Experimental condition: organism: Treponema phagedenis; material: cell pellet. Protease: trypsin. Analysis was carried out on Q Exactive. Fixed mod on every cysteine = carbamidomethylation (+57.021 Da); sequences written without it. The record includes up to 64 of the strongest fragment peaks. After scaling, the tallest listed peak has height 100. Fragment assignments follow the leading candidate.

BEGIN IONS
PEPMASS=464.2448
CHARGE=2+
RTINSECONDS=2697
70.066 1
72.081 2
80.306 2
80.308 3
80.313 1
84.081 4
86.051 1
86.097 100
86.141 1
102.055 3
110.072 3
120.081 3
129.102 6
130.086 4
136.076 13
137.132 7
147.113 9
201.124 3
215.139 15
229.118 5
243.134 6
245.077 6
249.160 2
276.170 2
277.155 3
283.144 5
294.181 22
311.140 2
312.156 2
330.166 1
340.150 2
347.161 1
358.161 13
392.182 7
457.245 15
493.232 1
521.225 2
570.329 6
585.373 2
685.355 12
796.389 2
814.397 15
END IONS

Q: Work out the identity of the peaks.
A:
imm K-NH3	84.081
imm L/I	86.097
imm E	102.055
imm F	120.081
y1-H2O	129.102
y1-NH3	130.086
imm Y	136.076
y1	147.113
int. DI-CO	201.124
a2	215.139
int. DI	229.118
b2	243.134
int. ED	245.077
y2-H2O	276.170
y2-NH3	277.155
int. YF-CO	283.144
y2	294.181
int. YF	311.140
a3	330.166
b3-H2O	340.150
b3	358.161
int. DIY	392.182
y3	457.245
int. EDIY	521.225
y4	570.329
y5	685.355
y6-H2O	796.389
y6	814.397

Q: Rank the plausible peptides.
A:
#1 IEDIYFK, probability 0.99

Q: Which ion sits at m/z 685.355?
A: The peak at m/z 685.355 is the ion y5, which here means the last 5 residues (DIYFK), charge 1+.